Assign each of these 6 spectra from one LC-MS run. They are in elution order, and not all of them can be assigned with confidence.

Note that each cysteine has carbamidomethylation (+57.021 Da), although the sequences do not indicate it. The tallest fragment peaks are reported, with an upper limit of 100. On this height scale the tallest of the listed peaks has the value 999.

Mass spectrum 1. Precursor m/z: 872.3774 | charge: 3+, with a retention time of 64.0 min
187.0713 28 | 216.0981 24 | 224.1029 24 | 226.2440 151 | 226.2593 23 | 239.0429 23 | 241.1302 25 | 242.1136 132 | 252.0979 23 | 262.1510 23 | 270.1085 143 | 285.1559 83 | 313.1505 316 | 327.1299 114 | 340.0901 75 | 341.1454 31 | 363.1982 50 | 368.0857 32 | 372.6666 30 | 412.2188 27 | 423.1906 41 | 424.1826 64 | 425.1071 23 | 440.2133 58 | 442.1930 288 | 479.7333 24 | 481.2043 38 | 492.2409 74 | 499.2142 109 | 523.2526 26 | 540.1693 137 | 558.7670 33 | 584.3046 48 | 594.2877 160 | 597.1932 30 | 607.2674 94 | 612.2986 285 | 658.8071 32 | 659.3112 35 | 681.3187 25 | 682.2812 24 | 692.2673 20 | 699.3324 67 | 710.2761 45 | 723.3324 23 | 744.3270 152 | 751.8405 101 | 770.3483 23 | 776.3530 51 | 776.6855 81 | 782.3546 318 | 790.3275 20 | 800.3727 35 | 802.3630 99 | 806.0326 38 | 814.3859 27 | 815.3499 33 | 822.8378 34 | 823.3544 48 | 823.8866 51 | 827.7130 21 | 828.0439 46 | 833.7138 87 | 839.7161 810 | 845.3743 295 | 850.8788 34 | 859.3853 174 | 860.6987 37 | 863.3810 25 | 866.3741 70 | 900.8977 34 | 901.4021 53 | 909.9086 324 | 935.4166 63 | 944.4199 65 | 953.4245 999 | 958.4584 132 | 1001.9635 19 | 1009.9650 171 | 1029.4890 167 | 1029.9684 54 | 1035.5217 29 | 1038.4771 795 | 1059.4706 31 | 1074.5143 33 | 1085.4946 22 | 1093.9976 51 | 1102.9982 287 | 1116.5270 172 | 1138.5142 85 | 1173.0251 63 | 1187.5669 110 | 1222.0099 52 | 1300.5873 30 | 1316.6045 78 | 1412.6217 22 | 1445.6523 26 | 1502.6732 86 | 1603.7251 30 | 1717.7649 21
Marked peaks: 187.0713 int. EG, 216.0981 int. TN, 239.0429 int. AS(ph), 242.1136 b3-H3PO4+, 262.1510 y2+, 313.1505 b4-H3PO4+, 340.0901 b3+, 363.1982 y3+, 368.0857 int. S(ph)AE, 372.6666 y6++, 423.1906 y7++, 425.1071 int. S(ph)AEG, 442.1930 b5-H3PO4+, 479.7333 y8++, 492.2409 y4+, 499.2142 b6-H3PO4+, 540.1693 b5+, 558.7670 y10++, 594.2877 y11++, 597.1932 b6+, 607.2674 y5+, 612.2986 b7-H3PO4+, 658.8071 y12++, 659.3112 y12++ isotope, 682.2812 a7+, 692.2673 b7-H2O+, 699.3324 b8-H3PO4+, 710.2761 b7+, 723.3324 y13++, 744.3270 y6+, 751.8405 y14++, 800.3727 b9-H3PO4+, 802.3630 y15++, 839.7161 precursor-H3PO4+++, 845.3743 y7+, 850.8788 y16-NH3++, 859.3853 y16++, 866.3741 precursor-H2O+++, 900.8977 y17-H2O++, 901.4021 y17-NH3++, 909.9086 y17++, 944.4199 y18-H2O++, 953.4245 y18++, 958.4584 y8+, 1009.9650 y19++, 1029.4890 y9+, 1029.9684 y20-NH3++, 1038.4771 y20++, 1093.9976 y21-H2O++, 1102.9982 y21++, 1116.5270 y10+, 1138.5142 y22++, 1173.0251 y23-H3PO4++, 1187.5669 y11+, 1222.0099 y23++, 1316.6045 y12+, 1445.6523 y13+, 1502.6732 y14+, 1603.7251 y15+, 1717.7649 y16+
Candidates, best first: {"TAS(ph)AEGLSTNTGEEASAITHDETSR": 0.95}
Molecular formula: C100H164N31O49P; Cleavages seen: 22 of 24; Taxon: Arabidopsis thaliana; Neutral mass: 2614.110 Da

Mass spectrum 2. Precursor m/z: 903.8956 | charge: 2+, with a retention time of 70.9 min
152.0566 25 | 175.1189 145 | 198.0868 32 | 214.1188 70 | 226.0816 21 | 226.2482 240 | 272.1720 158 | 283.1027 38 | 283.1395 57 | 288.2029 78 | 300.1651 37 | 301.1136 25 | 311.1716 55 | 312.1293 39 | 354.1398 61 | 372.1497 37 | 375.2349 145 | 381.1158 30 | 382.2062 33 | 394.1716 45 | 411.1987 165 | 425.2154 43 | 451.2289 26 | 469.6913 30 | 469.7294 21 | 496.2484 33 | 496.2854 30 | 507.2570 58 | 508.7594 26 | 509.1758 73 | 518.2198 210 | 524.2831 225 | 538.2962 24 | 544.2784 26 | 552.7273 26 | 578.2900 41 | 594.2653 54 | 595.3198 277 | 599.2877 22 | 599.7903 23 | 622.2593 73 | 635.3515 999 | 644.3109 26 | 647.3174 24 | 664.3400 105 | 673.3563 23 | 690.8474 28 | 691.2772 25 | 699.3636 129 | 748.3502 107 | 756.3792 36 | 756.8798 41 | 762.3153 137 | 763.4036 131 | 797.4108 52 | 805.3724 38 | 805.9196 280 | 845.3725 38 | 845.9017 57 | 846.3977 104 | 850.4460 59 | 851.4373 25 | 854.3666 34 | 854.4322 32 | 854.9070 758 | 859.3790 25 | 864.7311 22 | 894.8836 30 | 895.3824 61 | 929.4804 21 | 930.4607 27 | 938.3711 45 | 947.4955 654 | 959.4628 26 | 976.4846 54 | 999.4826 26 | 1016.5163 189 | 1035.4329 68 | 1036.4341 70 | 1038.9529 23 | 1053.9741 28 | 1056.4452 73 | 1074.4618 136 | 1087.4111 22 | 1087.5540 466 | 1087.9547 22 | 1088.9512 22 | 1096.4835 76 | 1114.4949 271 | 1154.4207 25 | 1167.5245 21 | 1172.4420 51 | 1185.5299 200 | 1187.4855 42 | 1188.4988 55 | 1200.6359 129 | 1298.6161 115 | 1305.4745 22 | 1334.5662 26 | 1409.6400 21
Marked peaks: 175.1189 y1+, 214.1188 b2+, 283.1395 b3-H3PO4+, 288.2029 y2+, 375.2349 y3+, 381.1158 b3+, 411.1987 b4-H3PO4+, 508.7594 y9-H3PO4++, 509.1758 b4+, 524.2831 b5-H3PO4+, 538.2962 y4+, 544.2784 y10-H3PO4++, 594.2653 a5+, 595.3198 b6-H3PO4+, 622.2593 b5+, 635.3515 y5+, 748.3502 y13-H3PO4++, 762.3153 b7-H3PO4+, 763.4036 y6+, 805.3724 y14-H3PO4++, 850.4460 y7+, 854.3666 y14++, 854.9070 precursor-H3PO4++, 859.3790 b8-H3PO4+, 894.8836 precursor-H2O++, 895.3824 precursor-NH3++, 929.4804 y8-H2O+, 930.4607 y8-NH3+, 947.4955 y8+, 1016.5163 y9-H3PO4+, 1074.4618 b10-H3PO4+, 1087.5540 y10-H3PO4+, 1096.4835 y9-H2O+, 1114.4949 y9+, 1154.4207 b10-H2O+, 1167.5245 y10-H2O+, 1172.4420 b10+, 1185.5299 y10+, 1200.6359 y11-H3PO4+, 1298.6161 y11+, 1334.5662 b12-H3PO4+, 1409.6400 y12-NH3+
Candidates, best first: {"VNS(ph)QLAS(ph)PSQPYSLR": 0.99}
Molecular formula: C71H117N21O30P2; Cleavages seen: 14 of 14; Neutral mass: 1805.777 Da

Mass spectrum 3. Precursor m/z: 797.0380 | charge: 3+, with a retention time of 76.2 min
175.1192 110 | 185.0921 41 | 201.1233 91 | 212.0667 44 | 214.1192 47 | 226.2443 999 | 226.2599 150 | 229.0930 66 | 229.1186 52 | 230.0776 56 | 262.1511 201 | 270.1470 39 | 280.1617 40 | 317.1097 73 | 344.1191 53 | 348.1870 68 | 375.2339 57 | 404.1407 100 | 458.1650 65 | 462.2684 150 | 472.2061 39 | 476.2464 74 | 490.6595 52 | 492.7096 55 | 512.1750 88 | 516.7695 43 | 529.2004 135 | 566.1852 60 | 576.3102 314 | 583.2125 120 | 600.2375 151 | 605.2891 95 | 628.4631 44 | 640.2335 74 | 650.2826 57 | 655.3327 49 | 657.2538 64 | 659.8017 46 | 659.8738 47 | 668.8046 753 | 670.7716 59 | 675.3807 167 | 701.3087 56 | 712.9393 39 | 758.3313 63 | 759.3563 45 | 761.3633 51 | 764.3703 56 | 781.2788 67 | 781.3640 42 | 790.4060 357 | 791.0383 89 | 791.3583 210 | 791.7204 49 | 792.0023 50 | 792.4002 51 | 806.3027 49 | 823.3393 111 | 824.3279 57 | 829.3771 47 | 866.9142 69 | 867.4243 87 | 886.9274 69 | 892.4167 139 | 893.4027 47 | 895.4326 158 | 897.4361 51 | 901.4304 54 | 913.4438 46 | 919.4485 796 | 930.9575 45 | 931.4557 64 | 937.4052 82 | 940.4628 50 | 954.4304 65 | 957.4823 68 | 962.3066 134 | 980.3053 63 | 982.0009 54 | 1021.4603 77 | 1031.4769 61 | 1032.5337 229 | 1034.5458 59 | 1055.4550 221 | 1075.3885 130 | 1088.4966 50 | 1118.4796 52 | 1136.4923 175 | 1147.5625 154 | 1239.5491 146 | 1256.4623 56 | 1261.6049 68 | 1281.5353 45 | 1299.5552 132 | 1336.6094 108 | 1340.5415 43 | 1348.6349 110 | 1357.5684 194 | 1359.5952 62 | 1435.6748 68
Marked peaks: 175.1192 y1+, 185.0921 int. PS, 201.1233 int. SL, 212.0667 b2-NH3+, 214.1192 int. VN, 229.0930 b2+, 229.1186 int. DI, 230.0776 int. ND, 262.1511 y2+, 317.1097 int. SND, 344.1191 b3+, 375.2339 y3+, 404.1407 int. SSND, 458.1650 b4+, 462.2684 y4+, 472.2061 int. NDIE, 512.1750 b5-NH3+, 516.7695 y9++, 529.2004 b5+, 576.3102 y5+, 583.2125 b6-NH3+, 600.2375 b6+, 640.2335 b7-NH3+, 657.2538 b7+, 675.3807 y6+, 790.4060 y7+, 791.0383 precursor-H2O+++, 791.3583 precursor-NH3+++, 823.3393 b9-H2O+, 866.9142 y16++, 886.9274 y17-NH3++, 895.4326 y17++, 901.4304 y8-H2O+, 919.4485 y8+, 930.9575 y18++, 931.4557 y18++ isotope, 937.4052 b10-NH3+, 954.4304 b10+, 1032.5337 y9+, 1147.5625 y10+, 1261.6049 y11+, 1340.5415 b14-NH3+, 1348.6349 y12+, 1357.5684 b14+, 1435.6748 y13+
Candidates, best first: {"NNDNAAGPSLSSNDIEDVNSLSR": 0.99}
Molecular formula: C94H153N31O42; Cleavages seen: 19 of 22; Neutral mass: 2388.092 Da

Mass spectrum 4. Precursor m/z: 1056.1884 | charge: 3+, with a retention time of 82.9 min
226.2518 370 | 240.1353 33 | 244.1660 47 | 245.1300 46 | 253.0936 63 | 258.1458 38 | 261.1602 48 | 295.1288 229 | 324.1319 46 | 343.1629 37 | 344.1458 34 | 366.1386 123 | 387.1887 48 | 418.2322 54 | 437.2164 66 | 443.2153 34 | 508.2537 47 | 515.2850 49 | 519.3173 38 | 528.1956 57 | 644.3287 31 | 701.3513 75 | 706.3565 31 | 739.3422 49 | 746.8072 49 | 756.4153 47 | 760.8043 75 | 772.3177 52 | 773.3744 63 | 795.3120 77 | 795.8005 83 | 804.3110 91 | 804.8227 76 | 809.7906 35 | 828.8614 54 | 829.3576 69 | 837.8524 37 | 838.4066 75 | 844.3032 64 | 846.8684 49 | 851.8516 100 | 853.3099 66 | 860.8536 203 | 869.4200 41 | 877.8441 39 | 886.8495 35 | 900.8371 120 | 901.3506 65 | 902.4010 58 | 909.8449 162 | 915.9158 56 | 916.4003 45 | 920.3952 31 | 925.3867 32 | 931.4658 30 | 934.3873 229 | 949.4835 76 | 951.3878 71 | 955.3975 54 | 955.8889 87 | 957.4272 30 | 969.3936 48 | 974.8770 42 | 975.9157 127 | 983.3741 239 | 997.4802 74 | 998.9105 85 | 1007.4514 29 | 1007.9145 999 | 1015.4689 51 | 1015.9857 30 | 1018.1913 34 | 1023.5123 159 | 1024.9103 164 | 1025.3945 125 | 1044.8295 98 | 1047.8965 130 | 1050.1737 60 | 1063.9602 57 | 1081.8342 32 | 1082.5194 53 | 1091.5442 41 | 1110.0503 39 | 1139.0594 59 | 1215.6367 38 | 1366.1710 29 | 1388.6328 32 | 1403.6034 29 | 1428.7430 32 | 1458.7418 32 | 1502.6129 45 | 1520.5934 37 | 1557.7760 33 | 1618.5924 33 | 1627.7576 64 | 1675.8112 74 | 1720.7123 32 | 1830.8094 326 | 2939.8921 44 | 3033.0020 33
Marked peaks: 244.1660 y2+, 253.0936 b2+, 324.1319 b3+, 418.2322 y4+, 437.2164 b4+, 508.2537 b5+, 701.3513 y7+, 739.3422 b8+, 756.4153 y15++, 931.4658 b10-H2O+, 949.4835 b10+, 1366.1710 b28-H2O++, 1557.7760 b17-H3PO4+
Candidates, best first: {"HDAIASGSPLPVQASGS(ph)PLSVQASKPADSSPK": 0.55, "HDAIASGSPLPVQAS(ph)GSPLSVQASKPADSSPK": 0.20, "HDAIASGSPLPVQASGSPLSVQAS(ph)KPADSSPK": 0.10}
Localization is not certain.
Neutral mass: 3165.543 Da

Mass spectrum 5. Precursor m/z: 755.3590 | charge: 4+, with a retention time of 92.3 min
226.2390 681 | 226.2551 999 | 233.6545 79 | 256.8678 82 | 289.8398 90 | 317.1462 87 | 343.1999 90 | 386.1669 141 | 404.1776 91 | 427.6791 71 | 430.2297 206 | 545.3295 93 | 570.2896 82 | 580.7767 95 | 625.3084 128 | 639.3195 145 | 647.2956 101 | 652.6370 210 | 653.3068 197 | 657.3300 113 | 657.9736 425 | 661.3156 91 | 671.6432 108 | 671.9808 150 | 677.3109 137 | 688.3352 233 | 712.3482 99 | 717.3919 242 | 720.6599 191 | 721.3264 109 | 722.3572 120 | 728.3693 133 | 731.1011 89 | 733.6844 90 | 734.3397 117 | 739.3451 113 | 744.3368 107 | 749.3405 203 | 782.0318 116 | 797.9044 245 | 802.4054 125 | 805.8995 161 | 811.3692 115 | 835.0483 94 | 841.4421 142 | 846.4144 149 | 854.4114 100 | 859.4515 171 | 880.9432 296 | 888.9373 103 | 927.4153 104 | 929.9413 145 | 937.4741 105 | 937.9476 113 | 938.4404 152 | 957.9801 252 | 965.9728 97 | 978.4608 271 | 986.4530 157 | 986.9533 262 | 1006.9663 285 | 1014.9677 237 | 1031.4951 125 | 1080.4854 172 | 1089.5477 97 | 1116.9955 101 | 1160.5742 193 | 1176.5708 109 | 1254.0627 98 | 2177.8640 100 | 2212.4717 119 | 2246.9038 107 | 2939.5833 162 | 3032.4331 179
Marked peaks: 317.1462 b3+, 343.1999 int. ASLA, 386.1669 b4-H2O+, 404.1776 b4+, 570.2896 b6-H2O+, 652.6370 y18+++, 671.6432 y19+++, 671.9808 y19+++ isotope, 717.3919 y7+, 720.6599 y20+++, 744.3368 y21+++, 782.0318 y22+++, 797.9044 y15++, 841.4421 b9-H2O+, 859.4515 b9+, 880.9432 b18-H3PO4++, 957.9801 y19-H3PO4++, 978.4608 b19++, 1006.9663 y19++, 1031.4951 y20-H3PO4++, 1080.4854 y20++, 1160.5742 b12+
Candidates, best first: {"TSQSIASLAM(ox)GPPS(ph)PSLHPSMQPSSSALR": 0.75, "TSQSIASLAMGPPS(ph)PSLHPSM(ox)QPSSSALR": 0.15}
Localization is not certain.
Taxon: Arabidopsis thaliana; Neutral mass: 3017.407 Da

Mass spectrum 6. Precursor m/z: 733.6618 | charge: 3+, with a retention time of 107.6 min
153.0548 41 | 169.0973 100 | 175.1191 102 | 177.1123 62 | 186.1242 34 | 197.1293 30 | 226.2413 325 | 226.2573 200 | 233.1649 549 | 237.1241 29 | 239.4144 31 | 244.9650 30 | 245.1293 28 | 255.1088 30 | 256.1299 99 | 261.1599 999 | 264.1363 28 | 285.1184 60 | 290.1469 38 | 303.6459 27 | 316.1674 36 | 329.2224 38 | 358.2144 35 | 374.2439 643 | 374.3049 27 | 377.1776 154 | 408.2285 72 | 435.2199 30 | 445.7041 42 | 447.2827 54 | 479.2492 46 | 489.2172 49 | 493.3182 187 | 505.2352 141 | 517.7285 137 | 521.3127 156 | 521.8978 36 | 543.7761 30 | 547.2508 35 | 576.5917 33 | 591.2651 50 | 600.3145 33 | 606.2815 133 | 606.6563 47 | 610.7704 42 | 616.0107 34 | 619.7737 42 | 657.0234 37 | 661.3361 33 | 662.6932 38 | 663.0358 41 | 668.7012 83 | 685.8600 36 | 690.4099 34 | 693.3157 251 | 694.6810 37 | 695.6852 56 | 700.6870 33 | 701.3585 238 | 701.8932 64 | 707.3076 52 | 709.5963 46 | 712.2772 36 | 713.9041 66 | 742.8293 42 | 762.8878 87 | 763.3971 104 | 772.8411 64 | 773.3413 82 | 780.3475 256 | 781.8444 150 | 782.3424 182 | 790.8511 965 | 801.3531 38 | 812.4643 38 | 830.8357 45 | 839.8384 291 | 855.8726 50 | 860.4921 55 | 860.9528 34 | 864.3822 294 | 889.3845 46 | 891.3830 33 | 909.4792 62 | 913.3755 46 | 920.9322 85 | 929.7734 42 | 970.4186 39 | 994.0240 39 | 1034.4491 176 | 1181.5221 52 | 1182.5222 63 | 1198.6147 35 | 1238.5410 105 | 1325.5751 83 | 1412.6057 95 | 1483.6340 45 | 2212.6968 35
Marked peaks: 169.0973 int. PA, 175.1191 y1+, 233.1649 a2+, 245.1293 int. FP, 256.1299 int. PAS, 261.1599 b2+, 290.1469 y2+, 303.6459 y5++, 316.1674 int. FPA, 358.2144 int. LFP, 374.2439 b3+, 377.1776 y3+, 408.2285 int. FLF, 445.7041 y8-H2O++, 489.2172 y9-H3PO4++, 493.3182 a4+, 505.2352 y4+, 517.7285 y10-H3PO4++, 521.3127 b4+, 547.2508 int. PASSGF, 591.2651 y11-H3PO4++, 606.2815 y5+, 619.7737 y12-H3PO4++, 693.3157 y6+, 712.2772 y13++, 780.3475 y7+, 790.8511 y16-H3PO4++, 830.8357 y16-H2O++, 839.8384 y16++, 864.3822 y17-H3PO4++, 891.3830 y8-NH3+, 913.3755 y17++, 920.9322 y18-H3PO4++, 1034.4491 y10-H3PO4+, 1181.5221 y11-H3PO4+, 1182.5222 y11-H3PO4+ isotope, 1238.5410 y12-H3PO4+, 1325.5751 y13-H3PO4+, 1412.6057 y14-H3PO4+, 1483.6340 y15-H3PO4+
Candidates, best first: {"LFLFPASSGFGS(ph)QSSTQSDR": 0.99}
Molecular formula: C93H140N25O35P; Cleavages seen: 11 of 19; Neutral mass: 2197.964 Da

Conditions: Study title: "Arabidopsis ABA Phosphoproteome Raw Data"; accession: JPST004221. The origin of the sample is Arabidopsis thaliana. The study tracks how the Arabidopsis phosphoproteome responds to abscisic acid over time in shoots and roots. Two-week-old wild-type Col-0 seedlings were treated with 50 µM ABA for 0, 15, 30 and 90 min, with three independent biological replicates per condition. The sample: strain: Col-0; genotype: wild type; material: root; treatment: abscisic acid (ABA); dose: 50 µM; time: 0 min; extract: phosphopeptide enrichment (HAMMOC). Digest: trypsin. Run on Q Exactive, fragmented with HCD.